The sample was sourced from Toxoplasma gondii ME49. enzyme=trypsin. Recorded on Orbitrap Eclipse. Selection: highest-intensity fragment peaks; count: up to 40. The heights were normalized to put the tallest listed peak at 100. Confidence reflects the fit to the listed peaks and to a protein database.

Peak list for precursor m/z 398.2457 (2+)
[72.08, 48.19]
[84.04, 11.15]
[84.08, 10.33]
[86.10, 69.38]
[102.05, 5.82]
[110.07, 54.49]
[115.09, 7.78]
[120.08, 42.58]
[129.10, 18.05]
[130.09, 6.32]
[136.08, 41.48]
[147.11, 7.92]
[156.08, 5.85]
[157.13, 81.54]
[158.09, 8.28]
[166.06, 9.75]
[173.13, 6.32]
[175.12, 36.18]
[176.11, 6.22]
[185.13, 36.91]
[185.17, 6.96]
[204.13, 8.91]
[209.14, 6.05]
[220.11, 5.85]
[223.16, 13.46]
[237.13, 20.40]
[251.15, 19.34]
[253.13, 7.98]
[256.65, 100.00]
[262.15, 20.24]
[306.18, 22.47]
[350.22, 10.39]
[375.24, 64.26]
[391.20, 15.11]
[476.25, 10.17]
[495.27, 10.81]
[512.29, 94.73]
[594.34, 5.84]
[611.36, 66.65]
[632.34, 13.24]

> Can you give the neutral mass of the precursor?
Mass (neutral) 794.477 Da, computed as (m/z − 1.00728) × 2.

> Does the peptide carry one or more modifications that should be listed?
Nope.

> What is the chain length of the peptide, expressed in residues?
7 residues.

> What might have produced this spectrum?
ALVHLSR
Match confidence: confident

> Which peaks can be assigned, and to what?
ion	m/z
imm(V)	72.08
imm(L/I)	86.10
imm(H)	110.07
a2	157.13
y1-NH3	158.09
y1	175.12
b2	185.13
internal-VH-CO	209.14
internal-HL-CO	223.16
internal-VH	237.13
internal-HL	251.15
y4(2+)	256.65
y2	262.15
y5(2+)	306.18
internal-LVH	350.22
y3	375.24
y4-NH3	495.27
y4	512.29
y5-NH3	594.34
y5	611.36

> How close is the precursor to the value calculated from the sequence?
Expected m/z 398.2454; deviation +0.7 ppm.

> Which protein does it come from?
Type I fatty acid synthase, putative (TGME49_204560, S8F5N9), residues 1740 to 1746 (not unique: other genes encoding it, 1).

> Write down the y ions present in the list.
y1, y2, y3, y4 and y5.